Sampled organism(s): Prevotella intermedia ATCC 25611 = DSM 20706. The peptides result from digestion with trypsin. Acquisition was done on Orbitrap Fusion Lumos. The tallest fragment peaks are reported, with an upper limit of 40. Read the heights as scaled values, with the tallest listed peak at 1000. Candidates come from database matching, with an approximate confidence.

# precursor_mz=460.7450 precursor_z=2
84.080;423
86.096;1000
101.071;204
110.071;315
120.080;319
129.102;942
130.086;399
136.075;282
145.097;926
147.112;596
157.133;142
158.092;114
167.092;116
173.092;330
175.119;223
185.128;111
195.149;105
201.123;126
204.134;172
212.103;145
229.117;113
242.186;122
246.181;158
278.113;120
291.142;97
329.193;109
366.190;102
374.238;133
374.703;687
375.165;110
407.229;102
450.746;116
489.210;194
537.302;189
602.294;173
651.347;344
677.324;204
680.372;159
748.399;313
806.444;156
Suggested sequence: TAPNYNIK (99%)
Modified residues: none | Chemical formula: C41H65N11O13 | Matched intensity: 70% | Cleavages seen: 5 of 7 | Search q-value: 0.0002 | Residues whose order the peaks leave open: T1-A2, N6-I7
Peak labels: Imm-K-NH3 84.080, Imm-L/I 86.096, y(1)-H2O 129.102, y(1)-NH3 130.086, Imm-Y 136.075, a(2) 145.097, y(1) 147.112, b(2) 173.092, int. PN 212.103, y(2)-H2O 242.186, int. NY 278.113, y(6)-NH3++ 366.190, y(3) 374.238, y(6)++ 374.703, int. PNY 375.165, int. PNYN 489.210, y(4) 537.302, int. PNYNI 602.294, y(5) 651.347, y(6) 748.399